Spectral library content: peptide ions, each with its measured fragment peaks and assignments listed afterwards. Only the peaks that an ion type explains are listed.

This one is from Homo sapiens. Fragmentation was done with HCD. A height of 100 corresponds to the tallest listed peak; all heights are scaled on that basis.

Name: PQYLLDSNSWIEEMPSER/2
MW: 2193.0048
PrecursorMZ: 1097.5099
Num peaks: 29
175.119 12 y1
198.124 11 a2
226.118 100 b2
249.159 4 YL-CO internal
264.134 2 QY-CO internal
274.119 3 SW internal
277.156 4 YL internal
292.130 2 QY internal
372.157 2 b3-NH3
389.181 49 b3
405.213 2 QYL internal
471.221 11 y4-NH3
474.271 9 a4
488.246 32 y4
502.265 11 b4
619.286 22 y5
748.332 10 y6
877.362 17 y7
990.459 14 y8
1176.527 8 y9
1263.549 11 y10
1377.606 8 y11
1378.622 8 y11 isotope
1447.604 3 y12-NH3
1464.632 23 y12
1579.675 23 y13
1692.747 18 y14
1805.845 9 y15
1968.893 8 y16
Confidence: 0.99

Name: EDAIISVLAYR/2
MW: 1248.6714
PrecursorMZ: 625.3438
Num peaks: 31
136.075 3 imm(Y)
157.133 4 AI-CO internal
175.119 10 y1
185.128 1 AI internal
201.123 3 IS internal
217.081 3 a2
227.066 8 b2-H2O
245.076 19 b2
282.179 1 ISV-H2O internal
298.103 15 b3-H2O
300.154 2 DAI internal
300.189 1 ISV internal
316.114 47 b3
321.155 3 y2-NH3
338.182 5 y2
371.228 2 SVLA internal
392.192 1 y3-NH3
401.203 10 a4
409.219 12 y3
411.187 12 b4-H2O
429.197 15 b4
505.275 2 y4-NH3
522.304 22 y4
524.268 1 b5-H2O
611.301 1 b6-H2O
621.373 16 y5
708.403 92 y6
803.472 1 y7-H2O
821.487 100 y7
934.571 16 y8
1005.613 9 y9
Confidence: 0.99

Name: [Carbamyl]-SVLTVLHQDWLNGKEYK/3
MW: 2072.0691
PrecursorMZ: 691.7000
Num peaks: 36
147.112 19 y1
159.091 10 imm(W)
172.072 6 NG internal
173.128 8 TV-CO internal
183.113 5 TV-H2O internal
185.164 9 VL-CO internal
186.124 6 GK internal
201.124 6 TV internal
212.103 100 b2-H2O
213.159 8 VL internal
215.139 9 LT internal
223.155 6 LH-CO internal
230.114 29 b2
251.151 18 LH internal
266.125 5 HQ internal
296.197 9 VLT-H2O internal
310.177 23 y2
314.210 7 VLT internal
315.208 5 a3
343.200 8 b3
379.208 7 LHQ internal
381.155 6 HQD internal
421.208 22 y3-H2O
426.235 8 y7++
439.221 8 y3
709.345 19 y11++
709.848 21 y11++ isotope
738.376 23 y6
765.895 6 y12++
766.402 7 y12++ isotope
851.466 7 y7
865.951 27 y14++
1036.548 6 b9
1037.550 10 y8
1152.572 7 y9
1280.633 8 y10
Confidence: 0.99

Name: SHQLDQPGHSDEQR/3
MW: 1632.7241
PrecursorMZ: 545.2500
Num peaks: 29
110.072 21 imm(H)
175.120 18 y1
197.104 7 a2
207.088 4 b2-H2O
225.099 100 b2
303.177 24 y2
353.158 19 b3
357.176 6 QLD internal
386.173 17 y6++
463.209 35 y8++
466.239 6 b4
500.736 7 b9++
516.241 19 y13+++
518.235 20 y9-H2O++
518.732 32 y9-NH3++
539.247 7 prec-H2O+++
547.247 8 y4
581.268 21 b5
634.274 44 y5
641.295 17 y11++
641.792 21 y11++ isotope
696.314 19 y12-H2O++
696.817 49 y12-NH3++
705.326 10 y12++
705.822 16 y12++ isotope
771.345 19 y6
828.361 9 y7
925.414 45 y8
1168.499 7 y10
Confidence: 0.99